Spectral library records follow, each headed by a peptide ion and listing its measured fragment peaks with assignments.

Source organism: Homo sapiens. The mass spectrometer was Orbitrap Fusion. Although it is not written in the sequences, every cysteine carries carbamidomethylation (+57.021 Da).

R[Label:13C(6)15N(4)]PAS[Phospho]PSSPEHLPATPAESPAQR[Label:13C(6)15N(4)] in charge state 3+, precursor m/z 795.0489
136.0617(100.0%)
152.0568(81.0%)
153.0406(3.6%)
161.0596(3.9%)
169.0972(6.5%) internal-PA
173.4945(9.3%)
185.1278(3.4%) y1
192.0769(20.0%)
216.0882(35.4%)
217.0874(3.5%)
232.0831(8.6%)
235.1190(6.2%)
238.1195(6.1%)
250.0916(3.6%)
264.1702(17.8%) b2
270.1448(7.6%) internal-PAT
290.0550(3.9%)
306.0484(4.2%)
312.0497(22.0%)
317.1964(3.6%) b3-H2O
330.0614(6.1%)
364.1614(4.5%) internal-PEH
404.2287(13.4%) b4-H3PO4
433.2249(4.2%) y8^2
505.7598(4.5%)
506.2550(4.0%)
519.7556(18.8%) b10-H3PO4^2
554.7448(11.8%)
559.7361(6.7%) b10-H2O^2
567.2949(3.3%)
567.7926(6.2%) y11^2
568.3034(6.9%) y5
568.7426(36.1%) b10^2
576.2986(8.2%) b11-H3PO4^2
611.2905(3.7%)
623.3519(7.8%)
624.3325(4.2%) y12^2
625.2844(9.8%) b11^2
688.8521(3.6%)
697.3531(3.3%) y6
714.8561(6.7%)
727.8627(3.4%)
737.8425(5.4%)
746.8586(12.5%)
755.3144(5.0%) b7-H2O
763.0579(3.7%)
763.8453(3.2%)
768.3837(3.3%) y7
865.4407(29.0%) y8
885.4216(3.2%)
891.1065(7.3%)
901.4402(6.2%) b9-H3PO4
941.4672(3.1%) y18^2
947.4738(3.5%)
966.4947(6.4%) y9
981.4088(3.6%) b9-H2O
999.4189(11.7%) b9
1024.9897(3.8%)
1037.5182(5.1%) y10
1038.4993(5.4%) b10-H3PO4
1116.5457(3.2%)
1133.5718(6.0%)
1134.5784(77.2%) y11
1249.5591(3.1%) b11
Certainty: 0.95

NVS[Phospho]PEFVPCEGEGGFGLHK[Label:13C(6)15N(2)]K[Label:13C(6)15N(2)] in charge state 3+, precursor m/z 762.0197
120.0803(10.7%) imm(F)
129.1019(8.5%)
137.1160(8.2%) y1-H2O
141.1018(7.3%)
167.0811(8.9%)
169.0966(8.5%)
186.1232(47.1%) a2
197.0919(6.6%) b2-NH3
214.1182(12.2%) b2
227.1019(17.6%) internal-PE
230.0952(8.8%) internal-PC-CO
258.0901(13.0%) internal-PC
266.1135(9.7%)
274.1750(6.2%) internal-HK[Label:13C(6)15N(2)]
283.1395(31.5%) b3-H3PO4
291.2356(9.2%) y2
296.1237(29.5%)
374.1707(30.5%) internal-PEF
381.1166(13.2%) b3
387.1326(12.2%) internal-PCE
428.2948(11.7%) y3
430.2593(10.0%) y8^2
443.1920(11.4%)
444.1652(7.3%)
445.2448(10.0%)
473.2394(12.4%) internal-PEFV
514.2666(6.8%)
523.2900(10.3%) y10^2
542.2613(16.6%)
560.3036(20.7%)
573.1963(6.9%) internal-PCEGE
598.4006(10.1%) y5
616.8459(7.4%)
639.2946(12.4%)
651.3120(7.7%)
656.3062(10.1%) b6-H3PO4
658.3203(9.4%)
667.8268(8.5%) y12^2
681.3671(9.1%)
694.6738(10.2%)
707.3484(14.2%) y13-H2O^2
716.3535(100.0%) y13^2
738.3464(9.4%)
745.8887(12.8%)
755.3691(26.3%) b7-H3PO4
765.8877(15.0%) y14^2
781.4054(13.7%)
802.4866(6.5%) y7
815.9159(20.7%)
839.4191(10.6%) y15^2
859.5095(28.8%) y8
872.4572(26.9%)
929.9744(7.1%)
952.4654(11.5%) y17^2
958.4792(14.7%)
988.5473(7.1%) y9
1015.9965(7.6%)
1044.5076(17.5%)
1045.5668(29.4%) y10
1141.4719(6.8%)
1174.6096(14.1%) y11
1277.5731(6.3%)
1334.6392(6.3%) y12
1431.6951(56.5%) y13
Certainty: 0.99

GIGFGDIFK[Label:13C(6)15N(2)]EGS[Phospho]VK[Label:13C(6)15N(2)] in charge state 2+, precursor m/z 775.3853
120.0804(24.7%) imm(F)
129.1016(5.3%)
137.1030(12.2%)
137.1160(23.0%) y1-H2O
143.1174(72.1%) a2
155.1265(23.8%) y1
171.1123(23.4%) b2
177.1017(25.6%) internal-GF-CO
205.0966(8.8%) internal-GF
228.1340(37.6%) b3
245.1649(6.0%)
254.1953(12.2%) y2
262.1188(5.2%) internal-GFG
273.1597(8.2%)
286.1402(5.1%) internal-GDI
320.1240(6.2%) internal-FGD
330.1815(5.2%)
347.2077(20.2%)
377.1452(14.6%) internal-GFGD
380.2383(21.6%) y4-H3PO4
404.2294(6.5%)
490.2299(6.4%)
491.2694(11.1%)
509.2816(19.8%) y5-H3PO4
519.2593(5.1%) a6
529.2414(7.1%) b6-H2O
539.2987(22.5%) y10-H3PO4^2
547.2505(6.7%) b6
612.8338(30.8%) y11-H3PO4^2
632.3389(9.2%)
638.3339(5.1%)
640.8435(13.4%)
641.3444(89.3%) y12-H3PO4^2
642.3320(8.1%)
645.3901(21.8%) y6-H3PO4
690.3320(4.8%) y12^2
697.8867(5.7%) y13-H3PO4^2
698.3698(7.7%)
708.8792(17.0%)
717.3904(11.6%)
725.8954(11.0%)
726.3976(100.0%) precursor-H3PO4^2
743.3654(7.5%) y6
791.4555(5.5%)
792.4581(49.4%) y7-H3PO4
890.4338(12.2%) y7
902.4478(5.5%)
905.5412(25.5%) y8-H3PO4
923.4694(6.5%)
1003.5211(7.4%) y8
1020.5696(17.1%) y9-H3PO4
1059.5730(5.8%)
1072.5508(6.6%) b10
1076.5835(8.2%)
1077.5894(71.1%) y10-H3PO4
1127.5552(8.0%)
1175.5651(11.1%) y10
1198.5947(5.0%) b12-H3PO4
1224.6544(11.5%) y11-H3PO4
1263.6625(4.9%)
1280.6754(4.9%)
1281.6791(46.8%) y12-H3PO4
1297.6578(5.5%) b13-H3PO4
1379.6547(6.3%) y12
Certainty: 0.99